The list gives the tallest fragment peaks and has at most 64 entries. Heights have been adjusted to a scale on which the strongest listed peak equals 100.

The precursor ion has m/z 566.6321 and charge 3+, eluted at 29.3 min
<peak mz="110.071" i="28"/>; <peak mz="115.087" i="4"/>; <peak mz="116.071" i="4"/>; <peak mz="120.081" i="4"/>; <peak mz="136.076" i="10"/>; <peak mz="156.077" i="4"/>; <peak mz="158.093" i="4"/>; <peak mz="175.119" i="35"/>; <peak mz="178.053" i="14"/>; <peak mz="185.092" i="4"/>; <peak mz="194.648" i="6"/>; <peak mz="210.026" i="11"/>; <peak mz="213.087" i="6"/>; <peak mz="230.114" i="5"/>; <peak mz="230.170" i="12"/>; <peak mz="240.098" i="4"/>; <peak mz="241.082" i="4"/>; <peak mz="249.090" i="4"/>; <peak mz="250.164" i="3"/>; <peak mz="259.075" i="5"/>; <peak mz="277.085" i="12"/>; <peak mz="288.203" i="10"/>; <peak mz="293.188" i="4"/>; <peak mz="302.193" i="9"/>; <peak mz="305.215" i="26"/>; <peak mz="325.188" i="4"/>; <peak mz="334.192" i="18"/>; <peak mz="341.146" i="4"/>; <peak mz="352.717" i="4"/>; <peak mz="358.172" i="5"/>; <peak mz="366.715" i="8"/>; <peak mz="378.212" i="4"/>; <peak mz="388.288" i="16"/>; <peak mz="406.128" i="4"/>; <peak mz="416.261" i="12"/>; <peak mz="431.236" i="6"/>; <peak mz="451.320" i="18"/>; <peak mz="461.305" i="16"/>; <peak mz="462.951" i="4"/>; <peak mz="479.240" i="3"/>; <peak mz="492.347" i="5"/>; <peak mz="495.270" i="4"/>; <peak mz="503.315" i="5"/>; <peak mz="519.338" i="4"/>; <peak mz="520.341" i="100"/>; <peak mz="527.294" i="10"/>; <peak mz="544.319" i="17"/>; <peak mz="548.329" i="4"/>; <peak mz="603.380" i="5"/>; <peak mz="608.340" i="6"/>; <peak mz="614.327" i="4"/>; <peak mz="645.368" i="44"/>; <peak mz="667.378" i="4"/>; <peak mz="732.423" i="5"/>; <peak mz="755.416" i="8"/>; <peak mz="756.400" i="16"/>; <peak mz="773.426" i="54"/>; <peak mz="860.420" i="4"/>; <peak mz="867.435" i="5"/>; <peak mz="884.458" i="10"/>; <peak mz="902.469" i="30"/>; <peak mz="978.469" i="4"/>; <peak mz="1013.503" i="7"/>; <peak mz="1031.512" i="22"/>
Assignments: 520.341 -> b2; 773.426 -> y6; 645.368 -> y5; 175.119 -> y1; 902.469 -> y7; 305.215 -> tag ion; 1031.512 -> y8; 334.192 -> b3²⁺; 544.319 -> y4; 756.400 -> y6-NH3; 416.261 -> y3; 277.085 -> M(ox)E internal; 527.294 -> y4-NH3; 288.203 -> y2; 884.458 -> y7-H2O; 755.416 -> y6-H2O; 1013.503 -> y8-H2O; 503.315 -> b2-NH3; 358.172 -> QTQ internal; 732.423 -> b4-CH4SO; 230.114 -> QT internal; 492.347 -> a2; 259.075 -> M(ox)E-H2O internal; 603.380 -> b3-CH4SO; 158.093 -> y1-NH3; 325.188 -> b3-H2O²⁺; 249.090 -> M(ox)E-CO internal; 667.378 -> b3; 378.212 -> y6-H2O²⁺; 406.128 -> M(ox)EE internal
Putative peptide: SK(tmtpro)M(ox)EEQTQQIR
Estimated confidence: 0.99
PTMs: a TMTpro tag on K2 and oxidation on M3 | Molecular formula: C63[13C]7H121N19[15N]2O25S | Calculated monoisotopic mass: 1696.8739 Da | Error: +0.4 ppm | Explained intensity: 67% | Bond coverage: 9 of 10 | Measured neutral mass: 1696.874 Da | Order taken from the database: S1-K2

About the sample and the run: The study covers Acyrthosiphon pisum and Mus musculus. The sample: material: tissue membrane protein fraction (pooled TMT mix of six tissues); tmt channels: kidney, heart, brain, liver, brown adipose tissue, white adipose tissue (2 replicates each), tissue mixture; extract: SDC-ACE enriched de-palmitoylated peptides; method: TMTpro labelling, high pH RP fractionation, Orbitrap Exploris 480, HCD; fraction: high pH fraction 05. Cleavage enzyme: trypsin. These are HCD spectra.